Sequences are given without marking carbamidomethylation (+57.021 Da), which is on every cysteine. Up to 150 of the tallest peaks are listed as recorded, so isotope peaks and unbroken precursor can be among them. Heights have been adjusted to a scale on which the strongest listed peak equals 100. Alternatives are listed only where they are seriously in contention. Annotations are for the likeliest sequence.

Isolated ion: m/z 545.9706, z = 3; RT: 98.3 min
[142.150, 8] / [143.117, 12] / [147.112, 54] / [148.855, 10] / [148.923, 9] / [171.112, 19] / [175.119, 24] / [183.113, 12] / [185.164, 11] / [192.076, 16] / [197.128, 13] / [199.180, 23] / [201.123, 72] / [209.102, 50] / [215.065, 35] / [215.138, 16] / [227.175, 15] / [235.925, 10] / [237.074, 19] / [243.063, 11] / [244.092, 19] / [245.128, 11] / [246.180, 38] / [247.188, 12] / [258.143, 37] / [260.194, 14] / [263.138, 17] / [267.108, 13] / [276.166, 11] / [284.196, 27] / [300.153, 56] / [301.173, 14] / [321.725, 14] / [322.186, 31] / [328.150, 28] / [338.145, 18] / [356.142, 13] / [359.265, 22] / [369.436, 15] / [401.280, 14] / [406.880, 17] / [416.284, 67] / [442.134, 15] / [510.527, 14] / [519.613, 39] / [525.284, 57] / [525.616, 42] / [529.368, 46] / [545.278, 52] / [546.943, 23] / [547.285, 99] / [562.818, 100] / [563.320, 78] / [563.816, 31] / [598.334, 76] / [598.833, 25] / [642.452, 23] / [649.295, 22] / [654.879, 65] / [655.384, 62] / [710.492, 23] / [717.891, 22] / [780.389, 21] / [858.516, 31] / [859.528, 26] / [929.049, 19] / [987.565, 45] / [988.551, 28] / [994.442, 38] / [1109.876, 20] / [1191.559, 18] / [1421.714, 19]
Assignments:
- y1+, 147.112
- y2+, 246.180
- y3+, 359.265
- y4+, 416.284
- y5+, 529.368
- y6+, 642.452
- y6++, 321.725
- y9+, 987.565
- y10++, 562.818
- y11++, 598.334
- y12++, 654.879
- b2+, 215.065
- b3+, 328.150
- b9+, 994.442
- a3+, 300.153
- int LG-CO, 143.117
- int LG, 171.112
- int IL-CO, 199.180
- int AH, 209.102
- int IL, 227.175
- int HE, 267.108
- int LLG, 284.196
- int LAH, 322.186
- int AHE, 338.145
- y10++ iso1, 563.320
- y10++ iso2, 563.816
- y11++ iso1, 598.833
- y12++ iso1, 655.384
Top hit: (ac)-GDILAHESELLGLVK
Match probability: 99%
PTMs: acetylation on the N-terminus
Precursor error: +1.2 ppm
Matched intensity: 52%

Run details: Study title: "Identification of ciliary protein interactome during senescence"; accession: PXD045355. The sample was obtained from Homo sapiens. Sample conditions: strain: RPTEC/TERT1; material: renal proximal tubular epithelial cells; genotype: APEX2 only; extract: streptavidin enrichment of biotinylated proteins. Protein cleavage by trypsin. Spectrometer: Q Exactive.